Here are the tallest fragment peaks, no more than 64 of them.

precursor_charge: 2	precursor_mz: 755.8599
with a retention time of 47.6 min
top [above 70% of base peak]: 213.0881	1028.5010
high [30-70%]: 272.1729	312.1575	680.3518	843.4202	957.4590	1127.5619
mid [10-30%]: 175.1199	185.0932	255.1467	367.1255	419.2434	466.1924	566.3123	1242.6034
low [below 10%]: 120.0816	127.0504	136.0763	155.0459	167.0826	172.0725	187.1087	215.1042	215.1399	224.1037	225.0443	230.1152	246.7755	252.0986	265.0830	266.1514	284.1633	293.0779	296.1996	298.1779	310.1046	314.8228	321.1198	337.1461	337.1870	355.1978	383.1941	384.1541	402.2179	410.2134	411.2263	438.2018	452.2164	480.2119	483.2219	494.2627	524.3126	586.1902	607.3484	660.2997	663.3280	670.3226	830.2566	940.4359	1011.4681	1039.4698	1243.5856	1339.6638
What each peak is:
- y8, 1028.50
- int(PD), 213.09
- y7, 957.46
- y6, 843.42
- y2, 272.17
- y5, 680.35
- y9, 1127.56
- int(PDV), 312.16
- y3, 419.24
- int(PD-28), 185.09
- y10, 1242.60
- b4-17, 367.13
- y4, 566.31
- b5-17, 466.19
- y1, 175.12
- y2-17, 255.15
- b2, 172.07
- int(PDVA), 383.19
- y7-17, 940.44
- y5-17, 663.33
- b3-17, 252.10
- y8-17, 1011.47
- b2-17, 155.05
- int(DV), 215.10
- int(DV-28), 187.11
- int(PDVANY), 660.30
- immonium F, 120.08
- b4, 384.15
- y3-17, 402.22
- immonium Y, 136.08
- b5, 483.22
- y11^2, 670.32
Putative IDs: {"GNPDVANYNFFPR": 0.99}
PTMs: none
Bonds covered: 11 of 12
Taxon: Homo sapiens
Observed mass: 1509.705 Da

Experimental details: Species sampled: Homo sapiens. The spectra were recorded with HCD fragmentation.